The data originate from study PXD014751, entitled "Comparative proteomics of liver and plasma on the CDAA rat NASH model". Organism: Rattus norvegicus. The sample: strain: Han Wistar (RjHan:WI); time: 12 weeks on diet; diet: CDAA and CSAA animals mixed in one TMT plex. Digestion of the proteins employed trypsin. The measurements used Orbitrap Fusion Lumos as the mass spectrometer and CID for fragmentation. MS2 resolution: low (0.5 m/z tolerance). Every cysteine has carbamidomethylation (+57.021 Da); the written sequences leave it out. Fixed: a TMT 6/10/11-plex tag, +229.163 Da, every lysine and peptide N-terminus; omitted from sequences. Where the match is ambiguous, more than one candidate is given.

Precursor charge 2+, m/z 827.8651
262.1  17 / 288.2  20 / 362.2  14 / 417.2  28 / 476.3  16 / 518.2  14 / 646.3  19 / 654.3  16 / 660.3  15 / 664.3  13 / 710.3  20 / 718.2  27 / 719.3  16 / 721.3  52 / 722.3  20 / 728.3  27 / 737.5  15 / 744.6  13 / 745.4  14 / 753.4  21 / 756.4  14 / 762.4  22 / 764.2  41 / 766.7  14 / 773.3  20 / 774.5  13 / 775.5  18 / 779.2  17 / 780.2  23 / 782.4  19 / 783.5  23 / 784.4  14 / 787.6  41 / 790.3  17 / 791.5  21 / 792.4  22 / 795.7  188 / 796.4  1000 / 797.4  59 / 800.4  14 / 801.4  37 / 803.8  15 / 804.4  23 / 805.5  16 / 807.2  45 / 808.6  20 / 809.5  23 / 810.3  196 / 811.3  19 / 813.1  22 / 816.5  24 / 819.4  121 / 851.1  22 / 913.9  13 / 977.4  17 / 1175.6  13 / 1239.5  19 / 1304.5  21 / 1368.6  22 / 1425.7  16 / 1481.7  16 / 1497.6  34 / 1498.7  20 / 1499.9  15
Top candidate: CQAEEEM[Oxidation]DEIR
Confidence: 90%
Next best: none
Formula: C62[13C]4H108N17[15N]O27S2; Intensity explained: 3%; Cleavages seen: 3 of 10; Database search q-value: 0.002; Taxon: Rattus norvegicus; Order not fixed by the main ion series: C1-E4, E5-D8, I10-R11
What each peak is: 288.2: y(2), 417.2: y(3), 718.2: b(4), 719.3: b(4) M+1